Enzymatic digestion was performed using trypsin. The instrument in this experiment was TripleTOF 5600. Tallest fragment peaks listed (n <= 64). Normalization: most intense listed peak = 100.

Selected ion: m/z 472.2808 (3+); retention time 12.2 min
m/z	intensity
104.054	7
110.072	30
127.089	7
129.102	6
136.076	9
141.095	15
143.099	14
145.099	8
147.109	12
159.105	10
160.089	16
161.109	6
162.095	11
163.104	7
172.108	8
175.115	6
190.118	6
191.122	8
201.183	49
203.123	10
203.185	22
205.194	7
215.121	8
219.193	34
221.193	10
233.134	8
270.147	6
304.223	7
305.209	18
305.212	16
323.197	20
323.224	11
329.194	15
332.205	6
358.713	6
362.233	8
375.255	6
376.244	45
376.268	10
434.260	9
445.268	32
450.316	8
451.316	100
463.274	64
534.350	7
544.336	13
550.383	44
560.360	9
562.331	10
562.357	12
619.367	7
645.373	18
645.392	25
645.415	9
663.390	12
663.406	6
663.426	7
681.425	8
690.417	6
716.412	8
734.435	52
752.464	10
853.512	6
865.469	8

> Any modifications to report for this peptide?
Yes, an iTRAQ 8-plex tag on the N-terminus and an iTRAQ 8-plex tag on K8.

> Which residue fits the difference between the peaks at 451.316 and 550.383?
The step is 99.067; valine (V) has residue mass 99.068 and matches it.

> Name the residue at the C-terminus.
It is lysine (K).

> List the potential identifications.
[iTRAQ8plex]-ASVTAMVK[iTRAQ8plex] (0.99)

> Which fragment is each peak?
451.316	y1
463.274	b2
734.435	b5
376.244	b1
550.383	y2
445.268	b2-H2O
645.392	b4-H2O
305.212	intact tag
544.336	b3-H2O
663.390	b4
562.357	b3
752.464	y4
681.425	y3
716.412	b5-H2O
865.469	b6
534.350	a3
104.054	M immonium
853.512	y5

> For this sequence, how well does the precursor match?
Using the theoretical m/z of 472.2898, one obtains an error of -19.0 ppm.

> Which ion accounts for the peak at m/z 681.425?
The identity of the m/z 681.425 peak is y3: the last 3 residues (MVK), charge 1+.